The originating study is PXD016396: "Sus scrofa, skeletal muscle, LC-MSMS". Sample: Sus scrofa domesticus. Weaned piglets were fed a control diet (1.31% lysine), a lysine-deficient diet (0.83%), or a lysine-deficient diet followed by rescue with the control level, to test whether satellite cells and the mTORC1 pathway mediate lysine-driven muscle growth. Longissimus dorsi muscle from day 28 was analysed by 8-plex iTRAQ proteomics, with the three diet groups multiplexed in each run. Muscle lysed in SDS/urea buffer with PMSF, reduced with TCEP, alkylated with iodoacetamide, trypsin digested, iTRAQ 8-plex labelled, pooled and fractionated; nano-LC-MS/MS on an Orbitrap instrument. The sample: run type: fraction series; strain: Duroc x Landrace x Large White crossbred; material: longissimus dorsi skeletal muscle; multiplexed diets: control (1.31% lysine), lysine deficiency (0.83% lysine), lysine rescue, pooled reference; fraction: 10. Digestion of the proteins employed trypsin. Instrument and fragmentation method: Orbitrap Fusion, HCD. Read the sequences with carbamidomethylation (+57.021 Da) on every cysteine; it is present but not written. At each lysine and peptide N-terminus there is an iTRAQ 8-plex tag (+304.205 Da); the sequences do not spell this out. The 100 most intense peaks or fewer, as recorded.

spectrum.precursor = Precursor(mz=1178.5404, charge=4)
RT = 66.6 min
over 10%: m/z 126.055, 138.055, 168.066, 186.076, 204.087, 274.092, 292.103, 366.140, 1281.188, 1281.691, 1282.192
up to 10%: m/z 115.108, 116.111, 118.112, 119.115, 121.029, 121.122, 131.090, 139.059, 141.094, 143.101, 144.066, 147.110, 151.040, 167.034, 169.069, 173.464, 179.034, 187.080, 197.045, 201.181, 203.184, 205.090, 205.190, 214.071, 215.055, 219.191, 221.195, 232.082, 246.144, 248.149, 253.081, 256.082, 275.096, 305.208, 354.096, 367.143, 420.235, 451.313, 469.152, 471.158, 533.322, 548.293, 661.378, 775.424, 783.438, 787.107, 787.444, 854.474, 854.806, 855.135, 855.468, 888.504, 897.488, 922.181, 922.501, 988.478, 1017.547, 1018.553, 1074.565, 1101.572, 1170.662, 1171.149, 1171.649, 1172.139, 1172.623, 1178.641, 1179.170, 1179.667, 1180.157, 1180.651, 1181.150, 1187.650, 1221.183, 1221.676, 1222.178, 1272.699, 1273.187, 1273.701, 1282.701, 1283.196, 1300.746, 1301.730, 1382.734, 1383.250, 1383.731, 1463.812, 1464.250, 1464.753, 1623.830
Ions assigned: 451.313 = y1+ | 420.235 = b1+ | 533.322 = b2+ | 661.378 = b3+ | 775.424 = b4+ | 888.504 = b5+ | 1017.547 = b6+ | 1074.565 = b7+ | 1187.650 = b8+ | 1300.746 = b9+ | 783.438 = b11++ | 897.488 = b13++ | 138.055 = oxonium HexNAc fragment | 144.066 = oxonium HexNAc fragment | 168.066 = oxonium HexNAc-2H2O | 186.076 = oxonium HexNAc-H2O | 204.087 = oxonium HexNAc | 366.140 = oxonium HexHexNAc | 854.474 = Y1+++ | 922.181 = Y2+++ | 1281.188 = Y1++ | 1382.734 = Y2++ | 115.108 = reporter ion | 116.111 = reporter ion | 118.112 = reporter ion | 119.115 = reporter ion | 121.122 = reporter ion | 139.059 = oxonium HexNAc fragment iso1 | 169.069 = oxonium HexNAc-2H2O iso1 | 187.080 = oxonium HexNAc-H2O iso1 | 205.090 = oxonium HexNAc iso1 | 367.143 = oxonium HexHexNAc iso1 | 854.806 = Y1+++ iso1 | 855.135 = Y1+++ iso2 | 855.468 = Y1+++ iso3 | 1018.553 = b6+ iso1 | 1281.691 = Y1++ iso1 | 1282.192 = Y1++ iso2 | 1282.701 = Y1++ iso3
Putative peptide: DLQNLEGILHQVENK with an N-glycan of about 2353 Da, composition not settled
Reliability: 90%
Neutral mass: 4710.132 Da